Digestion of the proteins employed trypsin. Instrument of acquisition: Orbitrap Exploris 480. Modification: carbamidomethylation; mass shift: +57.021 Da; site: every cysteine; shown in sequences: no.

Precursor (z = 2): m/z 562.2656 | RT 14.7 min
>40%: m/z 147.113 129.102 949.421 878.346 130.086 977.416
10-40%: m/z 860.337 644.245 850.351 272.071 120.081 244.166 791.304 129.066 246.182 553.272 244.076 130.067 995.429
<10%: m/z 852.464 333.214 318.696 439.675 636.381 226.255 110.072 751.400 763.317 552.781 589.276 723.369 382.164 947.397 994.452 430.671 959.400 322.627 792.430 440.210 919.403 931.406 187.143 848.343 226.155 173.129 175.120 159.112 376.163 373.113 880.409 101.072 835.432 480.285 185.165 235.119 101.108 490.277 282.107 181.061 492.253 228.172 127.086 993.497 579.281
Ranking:
#1 (-17.03)-QCTDRFSVK | 0.99
Intensity explained: 76%
Cleavages seen: 7 of 8
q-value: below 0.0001
Marked peaks:
- immonium Q, 101.072
- immonium K, 101.108
- immonium F, 120.081
- y1-H2O, 129.102
- y1-NH3, 130.086
- y1, 147.113
- y2-H2O, 228.172
- a2, 244.076
- y2, 246.182
- b2, 272.071
- y5++, 318.696
- b5++, 322.627
- y3, 333.214
- b3, 373.113
- b7-H2O++, 430.671
- b7++, 439.675
- y4, 480.285
- int RFSV, 490.277
- y5, 636.381
- b5, 644.245
- y7-NH3, 835.432
- a7, 850.351
- y7, 852.464
- b7-H2O, 860.337
- b7, 878.346
- a8, 949.421
- b8-H2O, 959.400
- b8, 977.416